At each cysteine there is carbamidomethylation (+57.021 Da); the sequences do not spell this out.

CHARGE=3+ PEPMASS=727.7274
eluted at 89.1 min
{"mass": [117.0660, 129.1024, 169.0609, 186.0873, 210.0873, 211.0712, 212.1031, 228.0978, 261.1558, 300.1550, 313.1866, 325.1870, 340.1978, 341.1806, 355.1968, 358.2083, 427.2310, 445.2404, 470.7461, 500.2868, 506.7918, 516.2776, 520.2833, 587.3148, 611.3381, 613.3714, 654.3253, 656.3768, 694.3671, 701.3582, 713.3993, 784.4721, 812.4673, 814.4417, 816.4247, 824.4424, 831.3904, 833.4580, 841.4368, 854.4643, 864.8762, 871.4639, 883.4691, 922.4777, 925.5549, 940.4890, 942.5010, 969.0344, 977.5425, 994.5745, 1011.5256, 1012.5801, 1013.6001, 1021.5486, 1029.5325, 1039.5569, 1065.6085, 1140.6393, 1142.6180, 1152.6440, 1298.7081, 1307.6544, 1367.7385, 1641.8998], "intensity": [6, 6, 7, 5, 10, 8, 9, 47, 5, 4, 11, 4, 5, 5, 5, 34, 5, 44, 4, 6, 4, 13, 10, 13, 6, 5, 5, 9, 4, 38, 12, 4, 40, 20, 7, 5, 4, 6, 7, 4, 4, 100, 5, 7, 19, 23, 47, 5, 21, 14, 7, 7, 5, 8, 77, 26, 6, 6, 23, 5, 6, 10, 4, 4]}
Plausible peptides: {"[Acetyl]-GQPSKPFVGVLSAGINAASPNK": "65%"}
Measured neutral mass: 2180.160 Da
Annotated peaks:
- 129.1024: y1-H2O
- 186.0873: NA internal
- 210.0873: b2-H2O
- 211.0712: b2-NH3
- 212.1031: PN internal
- 228.0978: b2
- 261.1558: y2
- 313.1866: PSK internal
- 340.1978: y3-H2O
- 341.1806: y3-NH3
- 358.2083: y3
- 427.2310: y4-H2O
- 445.2404: y4
- 470.7461: b9 2+
- 500.2868: PFVGV internal
- 516.2776: y5
- 520.2833: b10 2+
- 587.3148: y6
- 611.3381: b12-H2O 2+
- 613.3714: PFVGVL internal
- 656.3768: PSKPFV internal
- 701.3582: y7
- 814.4417: y8
- 824.4424: b17-H2O 2+
- 833.4580: b17 2+
- 871.4639: y9
- 883.4691: b8
- 922.4777: b9-H2O
- 940.4890: b9
- 942.5010: y10
- 969.0344: y20-NH3 2+
- 977.5425: y20 2+
- 1011.5256: y11-H2O
- 1021.5486: b10-H2O
- 1029.5325: y11
- 1039.5569: b10
- 1142.6180: y12
- 1152.6440: b11
- 1298.7081: y14
- 1367.7385: b14
- 1641.8998: y17

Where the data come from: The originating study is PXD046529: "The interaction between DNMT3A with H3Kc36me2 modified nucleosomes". The biological source of the sample is Homo sapiens. Cross-linking mass spectrometry of recombinant DNMT3A1 (residues 1-427) bound to H3Kc36me2-modified nucleosomes, to map the interfaces between the methyltransferase and the nucleosome. All runs come from one cross-linked complex and are repeat injections or replicates, with no condition groups. Sample details: material: recombinant DNMT3A1 (1-427) in complex with H3Kc36me2 nucleosomes; treatment: EDC/sulfo-NHS cross-linking; extract: gel bands above DNMT3A1 1-427, tryptic digest. For digestion, trypsin was used. Tandem mass spectra were obtained on Orbitrap Fusion Lumos.